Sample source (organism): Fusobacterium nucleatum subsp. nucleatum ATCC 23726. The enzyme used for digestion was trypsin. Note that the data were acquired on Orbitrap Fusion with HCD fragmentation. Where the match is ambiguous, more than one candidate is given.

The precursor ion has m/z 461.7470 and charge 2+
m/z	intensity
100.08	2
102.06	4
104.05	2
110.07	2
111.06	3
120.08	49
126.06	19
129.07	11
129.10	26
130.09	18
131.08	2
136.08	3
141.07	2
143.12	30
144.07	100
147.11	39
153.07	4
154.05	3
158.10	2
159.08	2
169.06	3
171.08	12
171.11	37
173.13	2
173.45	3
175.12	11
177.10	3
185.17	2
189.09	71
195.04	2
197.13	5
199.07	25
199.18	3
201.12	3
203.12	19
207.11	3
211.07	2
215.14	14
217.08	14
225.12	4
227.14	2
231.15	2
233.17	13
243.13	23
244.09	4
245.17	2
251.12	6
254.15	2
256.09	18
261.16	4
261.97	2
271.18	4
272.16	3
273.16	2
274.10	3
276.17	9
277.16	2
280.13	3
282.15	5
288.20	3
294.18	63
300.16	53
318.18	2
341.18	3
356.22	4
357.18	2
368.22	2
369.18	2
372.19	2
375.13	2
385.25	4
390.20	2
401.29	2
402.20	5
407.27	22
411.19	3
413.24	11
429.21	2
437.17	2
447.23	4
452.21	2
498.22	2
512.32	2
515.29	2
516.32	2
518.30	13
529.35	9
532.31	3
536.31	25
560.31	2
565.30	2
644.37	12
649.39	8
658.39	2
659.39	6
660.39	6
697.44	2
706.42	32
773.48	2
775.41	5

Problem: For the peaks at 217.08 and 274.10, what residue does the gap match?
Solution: The observed gap, 57.02, agrees with the residue mass of glycine (G), 57.02.

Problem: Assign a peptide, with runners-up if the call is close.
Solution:
  DTGIELFK: 99%

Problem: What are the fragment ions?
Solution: imm(E) = 102.06, imm(F) = 120.08, y1-18 = 129.10, y1-17 = 130.09, int(TG-28) = 131.08, int(TG-18) = 141.07, int(GI-28) = 143.12, y1 = 147.11, int(TG) = 159.08, int(GI) = 171.11, a2 = 189.09, b2-18 = 199.07, int(IE-28) = 215.14, b2 = 217.08, int(IE-18) = 225.12, int(LF-28) = 233.17, int(IE) = 243.13, int(TGI-18) = 254.15, b3-18 = 256.09, int(LF) = 261.16, int(TGI) = 272.16, b3 = 274.10, y2-18 = 276.17, y2-17 = 277.16, int(GIE-18) = 282.15, y2 = 294.18, int(GIE) = 300.16, int(IEL) = 356.22, b4-18 = 369.18, int(ELF-18) = 372.19, int(ELF) = 390.20, y3 = 407.27, int(GIEL) = 413.24, b5-18 = 498.22, y4-18 = 518.30, y4 = 536.31, y5 = 649.39, y6 = 706.42

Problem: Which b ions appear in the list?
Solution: b2 and b3.

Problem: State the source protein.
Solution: Pyridine nucleotide-disulfide oxidoreductase (ndh, D5RCL2), residues 258 to 265.

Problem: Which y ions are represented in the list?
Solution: y1, y2, y3, y4, y5 and y6.

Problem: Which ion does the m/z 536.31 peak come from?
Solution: It is y4 at m/z 536.31: the last 4 residues (ELFK), charge 1+.